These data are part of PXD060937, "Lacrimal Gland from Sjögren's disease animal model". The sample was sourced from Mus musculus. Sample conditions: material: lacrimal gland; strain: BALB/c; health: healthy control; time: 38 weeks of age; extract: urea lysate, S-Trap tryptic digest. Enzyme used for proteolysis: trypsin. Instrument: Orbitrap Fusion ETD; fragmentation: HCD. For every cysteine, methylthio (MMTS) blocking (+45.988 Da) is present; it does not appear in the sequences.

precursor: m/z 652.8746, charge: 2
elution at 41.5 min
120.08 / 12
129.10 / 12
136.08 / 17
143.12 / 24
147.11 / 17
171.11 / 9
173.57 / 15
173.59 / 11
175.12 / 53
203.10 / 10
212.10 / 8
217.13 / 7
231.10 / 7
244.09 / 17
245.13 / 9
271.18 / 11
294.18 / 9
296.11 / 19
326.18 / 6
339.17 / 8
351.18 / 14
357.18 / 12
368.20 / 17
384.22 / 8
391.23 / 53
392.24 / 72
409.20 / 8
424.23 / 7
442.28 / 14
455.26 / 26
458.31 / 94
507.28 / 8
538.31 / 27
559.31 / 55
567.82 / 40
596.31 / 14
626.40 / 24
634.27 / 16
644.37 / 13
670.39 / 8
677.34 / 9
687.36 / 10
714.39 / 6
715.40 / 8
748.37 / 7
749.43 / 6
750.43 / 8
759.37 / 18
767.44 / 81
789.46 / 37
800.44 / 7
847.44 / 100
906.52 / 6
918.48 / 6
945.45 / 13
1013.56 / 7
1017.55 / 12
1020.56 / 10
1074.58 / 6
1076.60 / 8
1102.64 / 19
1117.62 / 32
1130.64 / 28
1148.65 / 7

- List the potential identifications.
  AVPNRPPDAVLR
Match confidence: near certain
Next best: none found

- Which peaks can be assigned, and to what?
  143.12: a2 | 171.11: b2 | 175.12: y1 | 212.10: int(PN) | 271.18: y2-NH3 | 368.20: int(PNR) | 384.22: y7++ | 424.23: b8++ | 458.31: y4 | 538.31: b5 | 559.31: y10-NH3++ | 567.82: y10++ | 644.37: parent-NH3++ | 670.39: y6 | 677.34: int(PNRPPD) | 715.40: b7-NH3 | 749.43: y7-H2O | 767.44: y7 | 847.44: b8 | 906.52: y8-NH3 | 918.48: b9 | 1017.55: b10 | 1020.56: y9-NH3 | 1102.64: a11 | 1117.62: y10-NH3 | 1130.64: b11

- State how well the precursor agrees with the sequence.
  Computed m/z 652.8753, giving -1.1 ppm error.

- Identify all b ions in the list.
  b2, b5, b8, b9, b10 and b11.